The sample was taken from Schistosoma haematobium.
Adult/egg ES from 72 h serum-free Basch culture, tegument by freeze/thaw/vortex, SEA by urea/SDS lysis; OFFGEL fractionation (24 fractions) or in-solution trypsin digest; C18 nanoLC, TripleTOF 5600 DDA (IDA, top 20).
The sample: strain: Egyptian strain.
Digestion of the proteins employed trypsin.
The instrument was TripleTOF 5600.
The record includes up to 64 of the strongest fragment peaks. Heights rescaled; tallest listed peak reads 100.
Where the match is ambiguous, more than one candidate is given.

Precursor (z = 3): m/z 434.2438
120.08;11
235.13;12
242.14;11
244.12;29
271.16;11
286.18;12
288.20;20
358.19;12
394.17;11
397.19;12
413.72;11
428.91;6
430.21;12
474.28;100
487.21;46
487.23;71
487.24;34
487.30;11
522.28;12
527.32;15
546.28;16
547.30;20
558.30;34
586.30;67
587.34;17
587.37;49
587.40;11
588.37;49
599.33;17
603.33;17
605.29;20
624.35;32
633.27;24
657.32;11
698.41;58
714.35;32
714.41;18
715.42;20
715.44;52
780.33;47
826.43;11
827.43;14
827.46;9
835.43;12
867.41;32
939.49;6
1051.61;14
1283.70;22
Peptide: TRNDVQLWIR
How sure: high
Monoisotopic mass: 1299.7048 Da; Error: +3.7 ppm; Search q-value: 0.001; Measured neutral mass: 1299.710 Da
Fragment matches: {"288.20": "y2", "474.28": "y3", "587.37": "y4", "715.42": "y5", "522.28": "y8++", "487.23": "b4", "244.12": "b4++", "586.30": "b5", "714.35": "b6", "827.43": "b7", "698.41": "y5-NH3"}